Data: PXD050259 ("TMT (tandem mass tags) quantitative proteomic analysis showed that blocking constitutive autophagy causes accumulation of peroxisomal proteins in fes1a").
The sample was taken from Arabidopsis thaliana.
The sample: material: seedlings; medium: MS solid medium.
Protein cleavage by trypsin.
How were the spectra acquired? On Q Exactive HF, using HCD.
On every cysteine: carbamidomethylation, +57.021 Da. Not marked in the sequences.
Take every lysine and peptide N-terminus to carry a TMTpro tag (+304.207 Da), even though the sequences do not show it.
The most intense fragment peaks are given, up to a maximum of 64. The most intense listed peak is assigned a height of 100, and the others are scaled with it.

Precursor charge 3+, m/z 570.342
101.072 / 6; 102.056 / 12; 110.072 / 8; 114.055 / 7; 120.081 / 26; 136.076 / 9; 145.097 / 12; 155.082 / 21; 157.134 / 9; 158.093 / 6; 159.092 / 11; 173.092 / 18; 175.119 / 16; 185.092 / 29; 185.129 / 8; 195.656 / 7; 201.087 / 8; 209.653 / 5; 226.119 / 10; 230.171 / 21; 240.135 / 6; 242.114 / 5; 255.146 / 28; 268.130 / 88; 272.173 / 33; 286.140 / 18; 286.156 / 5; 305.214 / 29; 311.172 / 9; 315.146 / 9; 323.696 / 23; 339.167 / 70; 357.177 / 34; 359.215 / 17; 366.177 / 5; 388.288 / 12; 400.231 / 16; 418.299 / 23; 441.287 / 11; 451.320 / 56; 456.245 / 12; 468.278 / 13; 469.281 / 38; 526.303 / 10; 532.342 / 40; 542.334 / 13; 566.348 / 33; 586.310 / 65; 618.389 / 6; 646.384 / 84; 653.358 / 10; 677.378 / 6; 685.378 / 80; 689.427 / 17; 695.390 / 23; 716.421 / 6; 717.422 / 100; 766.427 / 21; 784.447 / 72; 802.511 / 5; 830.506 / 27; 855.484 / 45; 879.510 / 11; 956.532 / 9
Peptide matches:
1. LNNAILAEDK: 99%
Mods: only the fixed ones | Calculated monoisotopic mass: 1708.0016 Da | Explained intensity: 33% | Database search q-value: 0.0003 | Observed mass: 1708.004 Da | Order taken from the database: none
Assignments:
717.42: b4
646.38: b3
451.32: y1
532.34: b2
566.35: y2
305.21: cleaved tag
830.51: b5
418.30: b1
695.39: y3
766.43: y4
689.43: a4
102.06: immonium E
879.51: y5
677.38: y3-H2O
618.39: a3
802.51: a5